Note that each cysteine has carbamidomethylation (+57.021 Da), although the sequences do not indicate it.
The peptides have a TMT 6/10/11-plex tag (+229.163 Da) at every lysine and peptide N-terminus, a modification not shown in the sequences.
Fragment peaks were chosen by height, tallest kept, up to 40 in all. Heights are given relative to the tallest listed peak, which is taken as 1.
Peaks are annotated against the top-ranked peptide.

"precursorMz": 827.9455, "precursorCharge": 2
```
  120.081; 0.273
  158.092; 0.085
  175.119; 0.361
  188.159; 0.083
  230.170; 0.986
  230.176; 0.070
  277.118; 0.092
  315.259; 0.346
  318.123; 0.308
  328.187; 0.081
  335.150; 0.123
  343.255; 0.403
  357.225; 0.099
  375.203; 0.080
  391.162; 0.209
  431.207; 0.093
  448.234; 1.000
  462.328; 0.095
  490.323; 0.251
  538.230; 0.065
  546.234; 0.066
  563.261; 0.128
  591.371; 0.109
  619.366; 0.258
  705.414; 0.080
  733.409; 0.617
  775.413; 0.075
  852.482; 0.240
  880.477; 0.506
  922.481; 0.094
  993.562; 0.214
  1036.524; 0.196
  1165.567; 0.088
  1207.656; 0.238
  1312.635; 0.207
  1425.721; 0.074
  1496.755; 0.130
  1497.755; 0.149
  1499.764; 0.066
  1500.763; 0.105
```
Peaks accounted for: 120.081 (Imm-F), 158.092 (y1-NH3), 175.119 (y1), 230.170 (cleaved tag), 277.118 (internal FE), 315.259 (a1), 318.123 (y2-NH3), 328.187 (internal LVD), 335.150 (y2), 343.255 (b1), 375.203 (internal NFL), 391.162 (internal FEN), 431.207 (y3-NH3), 448.234 (y3), 462.328 (a2), 490.323 (b2), 538.230 (internal FENF), 546.234 (y4-NH3), 563.261 (y4), 591.371 (a3), 619.366 (b3), 705.414 (a4), 733.409 (b4), 775.413 (y6), 852.482 (a5), 880.477 (b5), 922.481 (y7), 993.562 (b6), 1036.524 (y8), 1165.567 (y9), 1207.656 (b8), 1312.635 (y10)
Matches:
- LFENFLVDICR (confidence 99%)
Modified residues: only the fixed ones
Precursor mass error: +0.8 ppm
Intensity explained: 91%
Species: Rattus norvegicus

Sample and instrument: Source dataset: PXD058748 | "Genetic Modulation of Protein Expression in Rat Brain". organism=Rattus norvegicus. Experimental condition: material: whole brain. Enzyme used for proteolysis: trypsin. Setup: Orbitrap Fusion, HCD.